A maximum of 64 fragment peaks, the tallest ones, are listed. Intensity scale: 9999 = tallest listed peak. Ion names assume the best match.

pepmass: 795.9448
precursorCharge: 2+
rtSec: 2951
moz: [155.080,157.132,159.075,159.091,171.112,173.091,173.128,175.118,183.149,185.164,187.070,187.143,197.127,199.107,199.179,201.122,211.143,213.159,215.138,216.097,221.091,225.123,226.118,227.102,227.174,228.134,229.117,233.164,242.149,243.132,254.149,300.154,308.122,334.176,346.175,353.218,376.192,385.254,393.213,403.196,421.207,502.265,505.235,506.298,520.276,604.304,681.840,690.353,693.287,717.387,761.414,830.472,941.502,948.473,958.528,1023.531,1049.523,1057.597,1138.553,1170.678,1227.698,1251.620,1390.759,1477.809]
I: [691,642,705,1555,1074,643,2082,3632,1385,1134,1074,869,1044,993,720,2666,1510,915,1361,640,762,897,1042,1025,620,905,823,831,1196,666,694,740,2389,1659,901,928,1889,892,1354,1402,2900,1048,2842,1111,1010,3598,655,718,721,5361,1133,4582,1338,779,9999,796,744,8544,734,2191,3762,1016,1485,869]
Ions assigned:
* 175.118 = y1 +R
* 376.192 = y3 +SN
* 505.235 = y4 +E
* 604.304 = y5 +V
* 717.387 = y6 +L
* 830.472 = y7 +L
* 958.528 = y8 +Q
* 1057.597 = y9 +V
* 1170.678 = y10 +L
* 1227.698 = y11 +G
* 1390.759 = y12 +Y
* 1477.809 = y13 +S
* 201.122 = b2 +IS
* 421.207 = b4 +YG
* 761.414 = b7 +LVQ
* 941.502 = y8-17
* 346.175 = b3-18
* 403.196 = b4-18
* 173.128 = a2
* 393.213 = a4
* 171.112 = int. GL
* 185.164 = int. LV-28
* 199.179 = int. LL-28
* 213.159 = int. LV
* 221.091 = int. YG
* 227.174 = int. LL
* 228.134 = int. VQ
* 229.117 = int. VE
* 242.149 = int. QL
* 308.122 = int. SYG
* 334.176 = int. YGL
Peptide candidates:
1. ISYGLVQLLVESNR 0.99
Calculated monoisotopic mass: 1589.8777 Da
Error: -1.7 ppm
Bonds covered: 12 of 13
Protein match: Glycine--tRNA ligase, chloroplastic/mitochondrial 2 isoform X1 (LOC107830076, A0AC58TCG2)
Measured neutral mass: 1589.875 Da
Stretches of unproven order: S12-N13

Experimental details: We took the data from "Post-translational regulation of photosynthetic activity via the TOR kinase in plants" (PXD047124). Biological source: Nicotiana benthamiana. The sample: material: leaf; treatment: biotin labelling; time: 30 min; extract: streptavidin enrichment of biotinylated proteins. Proteolysis: trypsin. Instrument: Q Exactive; fragmentation: HCD.